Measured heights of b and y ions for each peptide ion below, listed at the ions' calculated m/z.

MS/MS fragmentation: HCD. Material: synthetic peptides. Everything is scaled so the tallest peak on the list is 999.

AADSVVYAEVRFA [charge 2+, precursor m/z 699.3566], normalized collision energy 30
143.081, 130 = b2
237.123, 40 = y2
258.108, 170 = b3
345.140, 180 = b4
393.224, 110 = y3
444.209, 210 = b5
492.293, 210 = y4
543.277, 80 = b6
621.336, 190 = y5
692.373, 390 = y6
706.341, 20 = b7
855.436, 939 = y7
954.504, 999 = y8
1053.573, 120 = y9
1140.605, 80 = y10
1161.590, 30 = b11
1255.632, 60 = y11

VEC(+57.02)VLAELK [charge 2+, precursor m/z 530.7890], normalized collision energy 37
147.113, 392 = y1
229.118, 803 = b2
260.197, 881 = y2
389.149, 490 = b3
389.239, 333 = y3
416.733, 39 = y7^2
460.277, 881 = y4
573.361, 999 = y5
672.429, 490 = y6
832.460, 627 = y7
961.502, 215 = y8

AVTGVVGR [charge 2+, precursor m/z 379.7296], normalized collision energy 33
171.113, 220 = b2
175.119, 609 = y1
215.642, 20 = y4^2
232.140, 80 = y2
272.160, 20 = b3
331.209, 250 = y3
430.277, 140 = y4
487.299, 420 = y5
588.346, 999 = y6

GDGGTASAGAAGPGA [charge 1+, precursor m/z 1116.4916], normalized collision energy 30
372.188, 999 = y5
443.225, 210 = y6
459.183, 110 = b6
500.246, 739 = y7
571.283, 440 = y8
617.253, 190 = b8
658.315, 250 = y9
674.274, 160 = b9
729.353, 180 = y10
745.311, 280 = b10
944.443, 130 = y13
1027.444, 190 = b14

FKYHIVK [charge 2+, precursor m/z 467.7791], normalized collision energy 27
147.113, 270 = y1
246.181, 140 = y2
276.171, 200 = b2
345.192, 50 = b5^2
359.265, 90 = y3
394.245, 230 = y6^2
439.234, 60 = b3
496.324, 120 = y4
576.293, 80 = b4
659.388, 999 = y5
689.377, 100 = b5
787.482, 140 = y6
788.445, 220 = b6

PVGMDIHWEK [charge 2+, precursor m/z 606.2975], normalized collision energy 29
147.113, 100 = y1
197.128, 320 = b2
254.150, 130 = b3
276.155, 60 = y2
375.684, 20 = b7^2
385.190, 10 = b4
462.235, 150 = y3
500.217, 70 = b5
508.237, 80 = y8^2
533.245, 60 = b9^2
557.771, 100 = y9^2
599.294, 140 = y4
613.301, 40 = b6
712.378, 120 = y5
750.360, 100 = b7
827.405, 100 = y6
936.440, 50 = b8
958.445, 50 = y7
1015.467, 999 = y8
1065.482, 40 = b9
1114.535, 290 = y9

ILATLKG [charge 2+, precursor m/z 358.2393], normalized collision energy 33
204.134, 999 = y2
227.175, 210 = b2
298.213, 20 = b3
317.218, 310 = y3
399.260, 40 = b4
418.266, 200 = y4
489.303, 490 = y5
602.387, 240 = y6